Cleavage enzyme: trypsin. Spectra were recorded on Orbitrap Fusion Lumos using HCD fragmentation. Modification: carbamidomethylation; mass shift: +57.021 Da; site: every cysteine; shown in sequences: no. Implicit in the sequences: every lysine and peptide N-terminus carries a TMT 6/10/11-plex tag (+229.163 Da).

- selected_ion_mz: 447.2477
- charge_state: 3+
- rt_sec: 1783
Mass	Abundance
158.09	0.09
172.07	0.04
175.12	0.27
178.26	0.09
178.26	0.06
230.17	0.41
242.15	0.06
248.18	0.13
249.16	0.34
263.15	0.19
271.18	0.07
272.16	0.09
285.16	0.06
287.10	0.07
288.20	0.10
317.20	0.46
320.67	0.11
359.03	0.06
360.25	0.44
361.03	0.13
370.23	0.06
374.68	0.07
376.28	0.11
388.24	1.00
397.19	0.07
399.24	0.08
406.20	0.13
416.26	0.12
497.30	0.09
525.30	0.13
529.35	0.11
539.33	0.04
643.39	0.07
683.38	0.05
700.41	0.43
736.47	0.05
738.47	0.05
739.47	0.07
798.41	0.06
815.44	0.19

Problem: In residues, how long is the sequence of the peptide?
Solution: The peptide is 10 residues long.

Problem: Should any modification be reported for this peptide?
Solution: Yes (deamidation on N4).

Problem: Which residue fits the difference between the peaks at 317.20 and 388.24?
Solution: A difference of 71.04 is observed; it matches alanine (A), residue mass 71.04.

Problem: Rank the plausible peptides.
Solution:
1. SAHN[Deamidated]GNLQLR [0.99]

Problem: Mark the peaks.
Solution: {"158.09": "y1-17", "172.07": "int GN", "175.12": "y1", "230.17": "whole tag", "242.15": "int LQ", "263.15": "b3^2", "271.18": "y2-17", "285.16": "int GNL", "287.10": "int N[Deamidated]GN", "288.20": "y2", "317.20": "b1", "320.67": "b4^2", "360.25": "a2", "370.23": "b2-18", "388.24": "b2", "397.19": "b6-18^2", "399.24": "y3-17", "406.20": "b6^2", "416.26": "y3", "497.30": "a3", "525.30": "b3", "529.35": "y4", "643.39": "y5", "683.38": "y6-17", "700.41": "y6", "798.41": "y7-17", "815.44": "y7"}

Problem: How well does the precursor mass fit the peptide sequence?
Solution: Calculation gives m/z 447.2475, hence an error of +0.4 ppm.

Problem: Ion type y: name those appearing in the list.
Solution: y1, y2, y3, y4, y5, y6 and y7.